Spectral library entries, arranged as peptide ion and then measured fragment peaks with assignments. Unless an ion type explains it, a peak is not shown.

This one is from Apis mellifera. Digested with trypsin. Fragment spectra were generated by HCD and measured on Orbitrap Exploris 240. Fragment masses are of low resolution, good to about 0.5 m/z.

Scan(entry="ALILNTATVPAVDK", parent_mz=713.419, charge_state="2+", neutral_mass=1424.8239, mz=np.array([129.19, 147.25, 157.12, 185.21, 245.15, 262.18, 298.33, 361.27, 383.28, 411.30, 432.30, 511.40, 529.39, 530.31, 628.43, 729.48, 730.44, 800.61, 901.61, 902.60, 997.63, 998.61, 1015.66, 1016.71, 1128.72, 1129.70]), intensity=np.array([570, 719, 3123, 5596, 329, 1777, 3296, 1277, 2512, 369, 478, 654, 10000, 2498, 903, 1321, 363, 1274, 1041, 341, 380, 595, 1086, 594, 600, 388]), ion=["y1-H2O", "y1", "a2", "b2", "y2-NH3", "y2", "b3", "y3", "a4", "b4", "y4", "y5-H2O", "y5", "y5 isotope", "y6", "y7", "y7 isotope", "y8", "y9", "y9 isotope", "y10-H2O", "y10-NH3", "y10", "y10 isotope", "y11", "y11 isotope"])
Conf.: 99%